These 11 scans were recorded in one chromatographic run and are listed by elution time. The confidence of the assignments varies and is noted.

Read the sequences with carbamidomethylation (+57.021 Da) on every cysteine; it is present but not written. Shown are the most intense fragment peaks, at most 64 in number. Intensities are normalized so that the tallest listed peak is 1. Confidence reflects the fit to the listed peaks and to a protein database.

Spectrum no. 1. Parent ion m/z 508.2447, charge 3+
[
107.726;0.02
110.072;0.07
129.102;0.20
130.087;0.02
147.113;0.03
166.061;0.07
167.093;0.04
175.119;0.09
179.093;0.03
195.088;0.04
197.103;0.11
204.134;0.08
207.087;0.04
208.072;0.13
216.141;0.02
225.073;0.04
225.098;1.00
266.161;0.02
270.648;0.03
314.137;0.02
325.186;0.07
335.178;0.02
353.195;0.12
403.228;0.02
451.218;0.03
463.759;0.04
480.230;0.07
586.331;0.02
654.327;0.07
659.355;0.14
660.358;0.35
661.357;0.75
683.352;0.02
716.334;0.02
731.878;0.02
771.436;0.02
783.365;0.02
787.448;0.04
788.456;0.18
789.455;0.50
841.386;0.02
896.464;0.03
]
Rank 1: ERGHM[Oxidation]LENHVER
Probability: 90%
Modifications: oxidation on M5
Mass error: +1.1 ppm
Bond coverage: 7 of 11
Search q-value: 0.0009
Labelled peaks: {"y1": 175.119, "b4": 480.230, "Imm-H": 110.072, "y5": 654.327, "y4^2": 270.648, "y7": 896.464, "y3": 403.228, "y6": 783.365, "b5^2": 314.137}

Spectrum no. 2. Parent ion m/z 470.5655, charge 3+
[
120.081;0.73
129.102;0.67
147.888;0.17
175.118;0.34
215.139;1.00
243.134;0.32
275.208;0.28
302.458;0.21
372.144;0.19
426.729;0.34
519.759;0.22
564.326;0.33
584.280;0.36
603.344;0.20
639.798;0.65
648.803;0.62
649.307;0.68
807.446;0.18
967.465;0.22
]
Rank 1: IEEADCKNKFR
Probability: 99%
Modifications: only the fixed ones
Mass error: -1.6 ppm
Bond coverage: 6 of 10
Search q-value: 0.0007
Labelled peaks: {"a2": 215.139, "Imm-F": 120.081, "y10^2 M+1": 649.307, "y10-H2O^2": 639.798, "y10^2": 648.803, "y9^2": 584.280, "y1": 175.118, "y6^2": 426.729, "y4": 564.326, "b2": 243.134, "y8^2": 519.759}

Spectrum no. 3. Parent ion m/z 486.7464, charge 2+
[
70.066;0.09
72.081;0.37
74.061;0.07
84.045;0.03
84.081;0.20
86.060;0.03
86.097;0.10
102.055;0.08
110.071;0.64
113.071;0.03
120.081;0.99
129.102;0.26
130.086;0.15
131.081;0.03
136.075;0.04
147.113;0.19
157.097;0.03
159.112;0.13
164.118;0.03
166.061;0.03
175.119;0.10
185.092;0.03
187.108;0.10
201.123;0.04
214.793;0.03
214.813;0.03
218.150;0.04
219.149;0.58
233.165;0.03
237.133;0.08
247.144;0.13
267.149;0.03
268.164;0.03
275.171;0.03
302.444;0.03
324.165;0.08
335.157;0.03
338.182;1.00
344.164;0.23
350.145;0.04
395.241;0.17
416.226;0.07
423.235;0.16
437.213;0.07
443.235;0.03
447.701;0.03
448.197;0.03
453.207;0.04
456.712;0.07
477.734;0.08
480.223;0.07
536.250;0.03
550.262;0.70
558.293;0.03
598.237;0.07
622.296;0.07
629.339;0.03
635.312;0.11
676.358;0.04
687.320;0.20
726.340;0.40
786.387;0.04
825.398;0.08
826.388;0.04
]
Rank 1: VSVHPDYR
Probability: 99%
Modifications: none
Mass error: -4.3 ppm
Bond coverage: 7 of 7
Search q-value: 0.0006
Labelled peaks: {"y2": 338.182, "y4": 550.262, "Imm-H": 110.071, "Imm-V": 72.081, "y5^2": 344.164, "y5": 687.320, "a4": 395.241, "b4": 423.235, "a2": 159.112, "b6": 635.312, "y1": 175.119, "b2": 187.108, "Imm-P": 70.066, "VH internal": 237.133, "SVH internal": 324.165, "y7^2": 437.213, "Imm-Y": 136.075, "y3": 453.207, "HPD internal": 350.145, "y6": 786.387, "y5-H2O^2": 335.157, "b3-H2O": 268.164}

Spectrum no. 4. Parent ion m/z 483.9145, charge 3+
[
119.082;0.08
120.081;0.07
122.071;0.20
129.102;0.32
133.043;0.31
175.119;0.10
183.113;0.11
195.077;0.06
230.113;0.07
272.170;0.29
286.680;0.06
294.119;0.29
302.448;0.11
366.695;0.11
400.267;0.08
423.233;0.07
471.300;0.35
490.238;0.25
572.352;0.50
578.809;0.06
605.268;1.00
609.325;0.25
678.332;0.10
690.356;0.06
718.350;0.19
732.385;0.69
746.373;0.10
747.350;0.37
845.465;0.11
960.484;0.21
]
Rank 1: LESM[Oxidation]QLELDSLR
Probability: 75%
Other contenders: other (25%)
Labelled peaks: {"b5": 605.268, "y6": 732.385, "b8": 960.484, "b6": 718.350, "y7": 845.465, "y6^2": 366.695, "y1": 175.119, "y7^2": 423.233}

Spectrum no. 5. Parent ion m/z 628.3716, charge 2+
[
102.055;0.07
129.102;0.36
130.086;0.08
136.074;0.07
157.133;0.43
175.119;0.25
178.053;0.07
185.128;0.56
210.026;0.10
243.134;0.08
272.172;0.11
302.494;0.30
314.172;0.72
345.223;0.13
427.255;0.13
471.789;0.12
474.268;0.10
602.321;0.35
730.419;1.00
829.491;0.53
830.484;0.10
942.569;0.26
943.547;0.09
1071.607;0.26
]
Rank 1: ALELVKQEGLR
Probability: 99%
Modifications: none
Mass error: -0.7 ppm
Bond coverage: 8 of 10
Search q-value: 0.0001
Labelled peaks: {"y6": 730.419, "b3": 314.172, "b2": 185.128, "y7": 829.491, "a2": 157.133, "y5": 602.321, "y9": 1071.607, "y8": 942.569, "y1": 175.119, "b4": 427.255, "y3": 345.223, "y8^2": 471.789, "y4": 474.268, "LE internal": 243.134, "Imm-E": 102.055}

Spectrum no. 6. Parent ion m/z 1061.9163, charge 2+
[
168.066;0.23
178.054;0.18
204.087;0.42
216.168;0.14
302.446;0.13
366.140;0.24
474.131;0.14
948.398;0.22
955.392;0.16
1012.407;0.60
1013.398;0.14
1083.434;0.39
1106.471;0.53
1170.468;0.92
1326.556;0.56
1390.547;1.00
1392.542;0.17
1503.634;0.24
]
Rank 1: EDSCQLGYSAGPCM[Oxidation]GMTSR
Probability: 45%
Other contenders: EDSCQLGYSAGPCMGM[Oxidation]TSR (40%)
Labelled peaks (top candidate): {"y13": 1390.547, "y11": 1170.468, "y9": 1012.407, "y13-CH4SO": 1326.556, "y11-CH4SO": 1106.471, "y10": 1083.434, "y14": 1503.634, "y9-CH4SO": 948.398, "b4-H2O": 474.131}

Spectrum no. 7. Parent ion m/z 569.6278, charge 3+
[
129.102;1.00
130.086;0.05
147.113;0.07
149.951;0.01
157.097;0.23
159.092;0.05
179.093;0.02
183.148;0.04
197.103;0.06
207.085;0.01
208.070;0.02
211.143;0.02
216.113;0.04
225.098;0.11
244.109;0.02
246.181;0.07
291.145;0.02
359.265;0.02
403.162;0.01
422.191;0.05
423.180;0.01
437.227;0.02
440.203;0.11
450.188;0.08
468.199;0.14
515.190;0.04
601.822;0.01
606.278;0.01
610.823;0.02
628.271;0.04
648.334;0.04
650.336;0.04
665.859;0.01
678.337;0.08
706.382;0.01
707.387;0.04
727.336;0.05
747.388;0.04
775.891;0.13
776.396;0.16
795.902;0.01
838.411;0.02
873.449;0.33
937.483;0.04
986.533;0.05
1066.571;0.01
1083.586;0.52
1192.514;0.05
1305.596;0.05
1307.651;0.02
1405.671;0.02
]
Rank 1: GVGWSHPLPQCEIVK
Probability: 99%
Modifications: only the fixed ones
Mass error: +0.3 ppm
Bond coverage: 11 of 14
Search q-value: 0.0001
Labelled peaks: {"a2": 129.102, "y9": 1083.586, "y7": 873.449, "b2": 157.097, "y6": 776.396, "GWSH internal": 468.199, "y13^2": 775.891, "SH internal": 225.098, "y1": 147.113, "y2": 246.181, "SH-CO internal": 197.103, "y1-NH3": 130.086, "Imm-W": 159.092, "y8": 986.533, "PQCEI internal": 628.271, "PQCE internal": 515.190, "y5": 648.334, "GW-CO internal": 216.113, "PL-CO internal": 183.148, "y12^2": 747.388, "GW internal": 244.109, "PL internal": 211.143, "y10^2": 610.823, "y3": 359.265, "y7^2": 437.227, "y10-H2O^2": 601.822, "CEI internal": 403.162, "b6-H2O": 606.278}

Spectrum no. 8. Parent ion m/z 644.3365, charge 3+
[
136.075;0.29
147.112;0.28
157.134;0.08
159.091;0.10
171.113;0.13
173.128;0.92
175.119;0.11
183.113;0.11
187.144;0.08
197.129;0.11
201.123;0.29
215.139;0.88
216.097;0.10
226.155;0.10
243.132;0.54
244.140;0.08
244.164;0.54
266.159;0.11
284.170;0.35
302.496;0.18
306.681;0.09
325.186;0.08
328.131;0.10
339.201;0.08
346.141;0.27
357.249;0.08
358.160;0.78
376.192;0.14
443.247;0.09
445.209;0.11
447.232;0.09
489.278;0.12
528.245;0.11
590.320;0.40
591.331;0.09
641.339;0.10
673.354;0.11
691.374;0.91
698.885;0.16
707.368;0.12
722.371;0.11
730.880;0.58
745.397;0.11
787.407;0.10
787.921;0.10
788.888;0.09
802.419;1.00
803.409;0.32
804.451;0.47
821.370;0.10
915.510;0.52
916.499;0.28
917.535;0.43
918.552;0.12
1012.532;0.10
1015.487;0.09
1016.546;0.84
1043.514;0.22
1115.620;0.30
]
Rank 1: IEDLPTM[Oxidation]VTLGNSFLHK
Probability: 99%
Modifications: oxidation on M7
Mass error: +0.3 ppm
Bond coverage: 10 of 16
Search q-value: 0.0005
Labelled peaks: {"y7": 802.419, "VT-CO internal": 173.128, "a2": 215.139, "y9": 1016.546, "b3": 358.160, "y13^2": 730.880, "b2": 243.132, "y8": 915.510, "y2": 284.170, "y10": 1115.620, "VT internal": 201.123, "y1": 147.112, "PTM[Oxidation] internal": 346.141, "y13-CH4SO^2": 698.885, "LG internal": 171.113, "y13-NH3^2": 722.371, "VT-H2O internal": 183.113, "PTM[Oxidation]V internal": 445.209, "y2-H2O": 266.159, "y6": 745.397, "y12-H2O^2": 673.354, "PTM[Oxidation]-H2O internal": 328.131}

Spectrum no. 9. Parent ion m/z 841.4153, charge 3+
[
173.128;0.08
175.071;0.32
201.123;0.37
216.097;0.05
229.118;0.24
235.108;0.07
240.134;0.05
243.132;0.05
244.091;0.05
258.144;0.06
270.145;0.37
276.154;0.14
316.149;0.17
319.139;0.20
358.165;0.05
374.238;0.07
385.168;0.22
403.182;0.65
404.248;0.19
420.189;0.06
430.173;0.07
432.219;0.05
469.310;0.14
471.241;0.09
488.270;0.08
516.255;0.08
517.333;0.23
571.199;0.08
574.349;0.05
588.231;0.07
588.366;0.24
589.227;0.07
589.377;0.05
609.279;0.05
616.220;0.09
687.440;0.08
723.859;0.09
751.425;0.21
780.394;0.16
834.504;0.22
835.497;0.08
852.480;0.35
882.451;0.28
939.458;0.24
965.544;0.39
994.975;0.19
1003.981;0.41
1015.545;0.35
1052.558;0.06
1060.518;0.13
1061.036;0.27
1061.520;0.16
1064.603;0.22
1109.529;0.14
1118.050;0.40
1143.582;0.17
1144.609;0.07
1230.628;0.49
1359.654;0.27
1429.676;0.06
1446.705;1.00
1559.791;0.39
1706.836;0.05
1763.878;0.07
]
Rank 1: SSIDIENGFISESQYTYALKEK
Probability: 99%
Modifications: none
Mass error: +0.7 ppm
Bond coverage: 19 of 21
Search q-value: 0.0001
Labelled peaks: {"y12": 1446.705, "b4": 403.182, "y10": 1230.628, "y17^2": 1003.981, "y19^2": 1118.050, "y13": 1559.791, "SI internal": 201.123, "b3-H2O": 270.145, "y7": 852.480, "y8": 1015.545, "b2": 175.071, "y15^2": 882.451, "y11": 1359.654, "ID internal": 229.118, "y5": 588.366, "y16^2": 939.458, "y4": 517.333, "b4-H2O": 385.168, "y6": 751.425, "NGF internal": 319.139, "y17-H2O^2": 994.975, "y3": 404.248, "SID internal": 316.149, "y9": 1143.582, "y13^2": 780.394, "y2": 276.154, "y19-NH3^2": 1109.529, "y18^2": 1060.518, "IDIE internal": 471.241, "y12^2": 723.859, "SI-CO internal": 173.128, "YA internal": 235.108, "y15": 1763.878, "y2-H2O": 258.144, "y12-NH3": 1429.676, "NGFI internal": 432.219, "y14": 1706.836, "SQ internal": 216.097, "EN internal": 244.091, "IE internal": 243.132}

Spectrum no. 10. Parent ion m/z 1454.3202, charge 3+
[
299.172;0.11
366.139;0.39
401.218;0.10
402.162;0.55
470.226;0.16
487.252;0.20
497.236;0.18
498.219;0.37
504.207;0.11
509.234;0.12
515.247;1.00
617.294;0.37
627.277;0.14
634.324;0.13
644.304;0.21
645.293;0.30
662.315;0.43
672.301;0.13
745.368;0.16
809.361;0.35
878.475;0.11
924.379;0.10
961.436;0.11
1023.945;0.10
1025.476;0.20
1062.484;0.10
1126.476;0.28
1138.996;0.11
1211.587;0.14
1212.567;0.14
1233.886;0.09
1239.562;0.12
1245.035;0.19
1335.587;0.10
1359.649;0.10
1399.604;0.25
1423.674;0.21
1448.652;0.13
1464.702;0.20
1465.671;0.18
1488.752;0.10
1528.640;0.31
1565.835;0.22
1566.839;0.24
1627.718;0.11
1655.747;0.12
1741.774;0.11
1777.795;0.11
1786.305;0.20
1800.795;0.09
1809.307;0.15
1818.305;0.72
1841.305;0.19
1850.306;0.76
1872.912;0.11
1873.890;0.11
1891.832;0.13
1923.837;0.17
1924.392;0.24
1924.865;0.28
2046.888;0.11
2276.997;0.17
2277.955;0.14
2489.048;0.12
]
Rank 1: DTANLFPQTSLTLHM[Oxidation]WPDTEGTFNVECLTTDHYTGGM[Oxidation]K
Probability: 90%
Modifications: oxidation on M15 and oxidation on M37
Mass error: -0.3 ppm
Bond coverage: 16 of 37
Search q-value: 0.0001
Labelled peaks: {"b5": 515.247, "y32^2": 1850.306, "b4": 402.162, "b6": 662.315, "b5-NH3": 498.219, "y7": 809.361, "y13": 1528.640, "b6-NH3": 645.293, "y10": 1126.476, "y12": 1399.604, "b6-H2O": 644.304, "a5": 487.252, "y22^2": 1245.035, "y32-H2O^2": 1841.305, "b5-H2O": 497.236, "y20": 2276.997, "y33^2": 1923.837, "y7-CH4SO": 745.368, "y6": 672.301, "parent-NH3^3": 1448.652, "a6": 634.324, "y5": 509.234, "y22": 2489.048, "y11": 1239.562, "y9-CH4SO": 961.436, "y15": 1741.774, "y18": 2046.888, "y14": 1627.718, "y9-H2O^2": 504.207, "y20^2": 1138.996, "b16": 1872.912, "ANL internal": 299.172, "y8": 924.379, "y10-CH4SO": 1062.484, "y18^2": 1023.945}

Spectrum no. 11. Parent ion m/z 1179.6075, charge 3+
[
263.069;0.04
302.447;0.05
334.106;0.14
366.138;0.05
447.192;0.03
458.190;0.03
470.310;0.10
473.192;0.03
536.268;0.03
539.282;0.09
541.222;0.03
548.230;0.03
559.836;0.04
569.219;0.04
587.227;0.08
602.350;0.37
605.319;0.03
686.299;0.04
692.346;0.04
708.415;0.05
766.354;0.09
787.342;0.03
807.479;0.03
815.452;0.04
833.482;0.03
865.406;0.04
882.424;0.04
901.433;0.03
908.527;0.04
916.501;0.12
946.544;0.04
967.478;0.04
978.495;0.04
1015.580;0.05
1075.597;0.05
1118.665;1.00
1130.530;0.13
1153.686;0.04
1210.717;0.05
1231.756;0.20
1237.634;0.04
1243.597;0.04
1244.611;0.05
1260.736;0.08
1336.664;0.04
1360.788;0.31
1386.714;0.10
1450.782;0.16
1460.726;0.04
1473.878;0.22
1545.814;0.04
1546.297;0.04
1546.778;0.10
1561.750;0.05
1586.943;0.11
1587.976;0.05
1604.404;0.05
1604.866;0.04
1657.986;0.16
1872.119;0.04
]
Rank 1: DM[Oxidation]ALTAFVLISLQEAKDICEEQVNSLPGSITK
Probability: 90%
Modifications: oxidation on M2
Mass error: +6.1 ppm
Bond coverage: 11 of 31
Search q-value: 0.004
Labelled peaks: {"y6": 602.350, "y26-H2O^2": 1450.782, "b3": 334.106, "y9": 916.501, "b7": 766.354, "y14": 1561.750, "y10": 1015.580, "y13-H2O^2": 692.346, "b9": 978.495, "b2": 263.069, "y28^2": 1545.814, "b8": 865.406, "b4": 447.192, "b5": 548.230}

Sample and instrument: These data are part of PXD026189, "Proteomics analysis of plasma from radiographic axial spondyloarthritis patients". Source species: Homo sapiens. The sample: material: depleted plasma; treatment: adalimumab; clinical group: axial spondyloarthritis, responder. Protease for the digest: trypsin. Tandem mass spectra were obtained on Q Exactive HF.